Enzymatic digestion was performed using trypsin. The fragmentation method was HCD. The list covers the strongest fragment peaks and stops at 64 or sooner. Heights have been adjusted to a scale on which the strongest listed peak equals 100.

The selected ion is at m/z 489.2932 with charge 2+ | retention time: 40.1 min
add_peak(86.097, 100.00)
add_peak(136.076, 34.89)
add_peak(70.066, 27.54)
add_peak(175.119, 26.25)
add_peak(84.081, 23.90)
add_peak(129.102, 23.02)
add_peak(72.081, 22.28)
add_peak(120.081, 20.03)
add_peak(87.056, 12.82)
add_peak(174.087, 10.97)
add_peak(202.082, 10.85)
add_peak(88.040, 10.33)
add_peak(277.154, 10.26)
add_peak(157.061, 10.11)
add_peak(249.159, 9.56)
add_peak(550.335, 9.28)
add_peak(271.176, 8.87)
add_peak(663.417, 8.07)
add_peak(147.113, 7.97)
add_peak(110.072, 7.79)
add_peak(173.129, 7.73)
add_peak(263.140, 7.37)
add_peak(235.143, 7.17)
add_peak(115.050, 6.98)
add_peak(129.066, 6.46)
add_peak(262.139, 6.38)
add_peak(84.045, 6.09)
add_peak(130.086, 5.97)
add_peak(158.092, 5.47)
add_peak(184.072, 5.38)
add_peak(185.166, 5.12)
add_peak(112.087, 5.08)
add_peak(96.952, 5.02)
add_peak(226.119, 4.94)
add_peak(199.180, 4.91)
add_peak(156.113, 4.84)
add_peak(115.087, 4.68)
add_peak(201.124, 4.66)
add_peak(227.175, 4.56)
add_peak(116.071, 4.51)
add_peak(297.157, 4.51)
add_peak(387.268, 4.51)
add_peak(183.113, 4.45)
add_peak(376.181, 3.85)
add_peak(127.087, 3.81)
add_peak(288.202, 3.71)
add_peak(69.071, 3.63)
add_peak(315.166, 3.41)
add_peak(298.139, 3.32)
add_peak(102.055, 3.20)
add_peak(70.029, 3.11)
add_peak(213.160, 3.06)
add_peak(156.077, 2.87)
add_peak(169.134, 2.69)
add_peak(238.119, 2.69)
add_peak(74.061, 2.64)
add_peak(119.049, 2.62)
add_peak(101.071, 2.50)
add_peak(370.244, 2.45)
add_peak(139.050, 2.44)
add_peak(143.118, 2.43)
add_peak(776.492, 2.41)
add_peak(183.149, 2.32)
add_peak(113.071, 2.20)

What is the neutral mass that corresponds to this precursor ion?
976.572 Da = 2 × (m/z − 1.00728).

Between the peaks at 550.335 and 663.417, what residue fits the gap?
The difference is 113.082, which corresponds to leucine or isoleucine (L/I), residue mass 113.084.

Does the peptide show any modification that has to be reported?
No modification to report.

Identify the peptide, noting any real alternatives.
1. NSLLYVIR (99%)

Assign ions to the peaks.
  175.119 y1 +R
  288.202 y2 +I
  387.268 y3 +V
  550.335 y4 +Y
  663.417 y5 +L
  202.082 b2 +NS
  315.166 b3 +L
  158.092 y1-17
  271.176 y2-17
  370.244 y3-17
  184.072 b2-18
  297.157 b3-18
  298.139 b3-17
  87.056 a1
  174.087 a2
  173.129 internal-SL-28
  183.113 internal-SL-18
  185.166 internal-VI-28
  199.180 internal-LL-28
  201.124 internal-SL
  213.160 internal-VI
  227.175 internal-LL
  235.143 internal-YV-28
  249.159 internal-LY-28
  263.140 internal-YV
  277.154 internal-LY
  72.081 immonium V
  86.097 immonium L/I
  112.087 immonium R-17
  136.076 immonium Y

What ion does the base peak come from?
Ion immonium L/I is the peak at m/z 86.097: the immonium ion of leucine or isoleucine.

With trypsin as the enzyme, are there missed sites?
None were missed.

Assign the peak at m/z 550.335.
What appears at m/z 550.335 is y4, namely the last 4 residues (YVIR), charge 1+.

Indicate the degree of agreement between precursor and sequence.
Since the calculated m/z is 489.2926, the error works out to +1.3 ppm.